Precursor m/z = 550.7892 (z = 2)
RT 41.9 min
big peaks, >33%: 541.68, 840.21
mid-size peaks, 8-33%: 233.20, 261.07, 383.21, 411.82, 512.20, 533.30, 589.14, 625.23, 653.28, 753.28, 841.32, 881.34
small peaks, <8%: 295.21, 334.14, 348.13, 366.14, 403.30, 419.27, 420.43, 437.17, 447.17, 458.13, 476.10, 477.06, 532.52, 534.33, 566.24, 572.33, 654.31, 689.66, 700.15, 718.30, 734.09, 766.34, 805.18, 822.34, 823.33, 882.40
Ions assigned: 383.21 (y3); 512.20 (y4); 625.23 (y5); 753.28 (y6); 840.21 (y7); 261.07 (b2); 348.13 (b3); 476.10 (b4); 589.14 (b5); 718.30 (b6); 805.18 (b7); 366.14 (y3-NH3); 822.34 (y7-H2O); 411.82 (y7-H2O²⁺); 458.13 (b4-H2O); 572.33 (b5-NH3); 700.15 (b6-H2O); 233.20 (a2); 541.68 (parent-H2O²⁺); 841.32 (y7 isotope)
Top candidate: FLSQIESDR[+6.0201], high
Formula: C41[13C]6H75N13O17; Theoretical neutral mass: 1099.5605 Da; Error: +3.0 ppm; Bond coverage: 6 of 8; Residues the ladder does not order: F1-L2, D8-R9

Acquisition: Species of origin: Mus musculus. Sample conditions: strain: TtT/GF; material: cultured cells; silac mix: vehicle (light) and TGFβ (heavy); fraction: fraction 3. Digestion was done with trypsin. Instrument for these spectra: LTQ Orbitrap. Fragment m/z values are accurate only to about 0.5.